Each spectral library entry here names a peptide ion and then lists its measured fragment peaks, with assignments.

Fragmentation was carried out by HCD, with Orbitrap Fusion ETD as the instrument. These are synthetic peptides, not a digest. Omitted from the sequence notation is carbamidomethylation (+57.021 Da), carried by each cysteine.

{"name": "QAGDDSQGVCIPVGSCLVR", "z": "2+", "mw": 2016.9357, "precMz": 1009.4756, "msms": {"147.394": 1,"147.406": 2,"147.417": 2,"147.429": 2,"172.107": [1, "a2"],"175.119": [8, "y1"],"178.210": 4,"200.102": [1, "b2"],"274.187": [1, "y2"],"288.081": [2, "internal GDD"],"309.119": 1,"354.140": [3, "b4-H2O"],"355.125": [3, "b4-NH3"],"469.168": [6, "b5-H2O"],"470.151": [8, "b5-NH3"],"472.181": 1,"487.181": [1, "b5"],"539.172": 3,"547.300": [2, "y4"],"556.202": [4, "b6-H2O"],"557.182": [6, "b6-NH3"],"559.220": 1,"574.212": [3, "b6"],"614.309": 1,"634.336": [3, "y5"],"640.269": 1,"649.219": 1,"667.235": 4,"685.252": 2,"691.354": [13, "y6"],"702.268": [1, "b7"],"724.264": 4,"725.248": 1,"741.281": [1, "b8-H2O"],"742.264": [15, "b8-NH3"],"790.423": [3, "y7"],"823.314": 1,"841.335": [3, "b9-NH3"],"858.366": [1, "b9"],"869.461": [3, "y8-H2O"],"870.446": [3, "y8-NH3"],"887.476": [100, "y8"],"887.684": 1,"941.405": 1,"991.467": 4,"1000.470": [22, "p-H2O++"],"1001.572": 1,"1018.391": [1, "b10"],"1113.472": [1, "b11-H2O"],"1131.477": [1, "b11"],"1143.578": 1,"1146.609": 1,"1160.591": [32, "y10"],"1259.658": [5, "y11"],"1260.646": [1, "y11 13C"],"1316.682": [22, "y12"],"1427.727": [1, "y13-NH3"],"1444.740": [3, "y13"],"1531.768": [4, "y14"]}}
Conf.: 99%

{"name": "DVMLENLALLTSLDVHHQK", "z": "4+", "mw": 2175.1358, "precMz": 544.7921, "msms": {"104.053": [10, "immonium M"],"142.086": 5,"157.134": [7, "internal LA-CO"],"169.097": 5,"172.116": 5,"185.128": [8, "internal LA"],"187.108": [100, "a2"],"187.144": [5, "internal LT-CO"],"199.180": [15, "internal LL-CO"],"215.103": [35, "b2"],"215.138": [11, "internal LT"],"217.137": [31, "internal ML-CO"],"227.175": [8, "internal LL"],"228.134": [5, "internal NL"],"243.133": [6, "internal LE"],"245.131": [13, "internal ML"],"258.143": [4, "y2-NH3"],"275.173": [7, "y2"],"299.172": [6, "internal NLA"],"301.122": 4,"324.681": [6, "y5++"],"339.166": [4, "internal LEN-H2O"],"346.143": [17, "b3"],"357.177": [12, "internal LEN"],"374.175": [6, "internal MLE"],"412.229": [16, "y3"],"438.737": [7, "y7++"],"459.226": [8, "b4"],"482.253": [25, "y8++"],"488.215": [6, "internal MLEN"],"509.799": 5,"523.770": [7, "y9-H2O++"],"524.271": 10,"532.778": [76, "y9++"],"541.299": 4,"549.290": [14, "y4"],"580.315": [11, "y10-H2O++"],"588.269": [8, "b5"],"589.321": [53, "y10++"],"601.302": 6,"636.856": [11, "y11-H2O++"],"637.356": [12, "y11-NH3++"],"645.862": [59, "y11++"],"648.357": [12, "y5"],"672.358": 8,"672.874": [5, "y12-NH3++"],"681.380": [31, "y12++"],"702.313": [15, "b6"],"737.924": [6, "y13++"],"738.422": [7, "y13++ 13C"],"763.384": [20, "y6"],"794.942": [8, "y14++"],"795.445": [12, "y14++ 13C"],"798.373": [5, "b7-NH3"],"815.395": [16, "b7"],"850.960": [8, "y15-NH3++"],"859.463": [17, "y15++"],"869.404": [5, "b8-NH3"],"876.469": [11, "y7"],"886.430": [7, "b8"],"916.507": 6,"963.499": [20, "y8"],"1064.550": [24, "y9"],"1177.629": [6, "y10"]}}
Conf.: 99%

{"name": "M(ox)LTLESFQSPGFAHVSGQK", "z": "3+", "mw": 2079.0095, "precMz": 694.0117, "msms": {"101.071": [10, "immonium Q"],"120.081": [29, "immonium F"],"136.076": 14,"147.112": [14, "y1"],"169.133": 21,"185.128": 11,"187.144": [11, "internal LT-CO"],"197.128": [16, "b2-CH4SO"],"199.181": 26,"207.112": 9,"215.139": [16, "internal LT"],"227.175": 28,"233.132": [75, "a2"],"243.134": [11, "internal LE"],"249.159": 10,"261.127": [55, "b2"],"276.134": [11, "internal FQ"],"344.161": [21, "b3-H2O"],"356.218": 22,"362.171": [21, "b3"],"363.166": [13, "internal SFQ"],"419.223": [20, "y4"],"433.240": 9,"457.252": [9, "b4-H2O"],"472.743": 43,"511.323": 27,"514.269": [60, "y10++"],"517.308": 13,"518.298": [15, "y5"],"557.784": [23, "y11++"],"604.299": [10, "b5"],"609.318": [12, "internal PGFAHV"],"612.376": 12,"613.300": [13, "y12-NH3++"],"632.339": 10,"655.350": [20, "y6"],"672.676": [10, "p-CH4SO+++"],"673.319": [11, "b6-H2O"],"684.902": 9,"691.337": [9, "b6"],"726.388": [20, "y7"],"738.863": [19, "y14++"],"760.396": 10,"794.381": [13, "y15-H2O++"],"803.387": [18, "y15++"],"807.406": 9,"826.501": 15,"831.457": 10,"847.429": 16,"859.926": [18, "y16++"],"902.456": [13, "b8-CH4SO"],"910.453": [23, "y17++"],"930.484": [21, "y9"],"932.505": 37,"944.479": 78,"947.477": 15,"954.563": 25,"965.489": 24,"1027.532": [100, "y10"],"1031.570": 19,"1078.571": 13,"1114.561": [40, "y11"],"1160.619": 20,"1225.607": [10, "y12-NH3"]}}
Conf.: 99%